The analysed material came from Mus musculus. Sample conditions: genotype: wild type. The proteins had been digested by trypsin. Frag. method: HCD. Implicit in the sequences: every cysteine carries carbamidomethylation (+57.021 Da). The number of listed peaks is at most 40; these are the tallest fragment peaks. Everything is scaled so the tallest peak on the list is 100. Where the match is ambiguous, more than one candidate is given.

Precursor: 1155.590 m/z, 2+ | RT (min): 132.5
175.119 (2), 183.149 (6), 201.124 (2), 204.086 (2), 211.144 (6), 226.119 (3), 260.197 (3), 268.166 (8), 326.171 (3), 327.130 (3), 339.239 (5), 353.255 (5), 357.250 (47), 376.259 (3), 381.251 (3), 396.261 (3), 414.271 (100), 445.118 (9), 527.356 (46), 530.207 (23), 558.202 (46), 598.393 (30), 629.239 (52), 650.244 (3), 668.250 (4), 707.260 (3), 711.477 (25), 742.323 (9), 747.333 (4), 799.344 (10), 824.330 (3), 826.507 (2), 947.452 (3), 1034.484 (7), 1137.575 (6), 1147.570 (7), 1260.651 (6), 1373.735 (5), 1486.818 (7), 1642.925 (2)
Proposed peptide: [Gln->pyro-Glu]-QEPDNTGVLLLLSSIHFQCR (0.90)
Modified residues: cyclisation to pyroglutamate on the N-terminus; Calculated mass: 2309.1474 Da; Backbone bonds with an ion: 9 of 19; From protein: UDP-N-acetylglucosamine--peptide N-acetylglucosaminyltransferase 110 kDa subunit (Ogt, Q8CGY8); Protein's organism: Mus musculus
What each peak is:
175.119 2 y1
183.149 6 ?
201.124 2 ?
204.086 2 ?
211.144 6 ?
226.119 3 ?
260.197 3 ?
268.166 8 ?
326.171 3 ?
327.130 3 ?
339.239 5 ?
353.255 5 ?
357.250 47 ?
376.259 3 ?
381.251 3 ?
396.261 3 ?
414.271 100 ?
445.118 9 ?
527.356 46 ?
530.207 23 ?
558.202 46 ?
598.393 30 ?
629.239 52 ?
650.244 3 b6-H2O
668.250 4 b6
707.260 3 b7-H2O
711.477 25 ?
742.323 9 ?
747.333 4 y5
799.344 10 ?
824.330 3 b8
826.507 2 ?
947.452 3 y7
1034.484 7 y8
1137.575 6 ?
1147.570 7 y9
1260.651 6 y10
1373.735 5 y11
1486.818 7 y12
1642.925 2 y14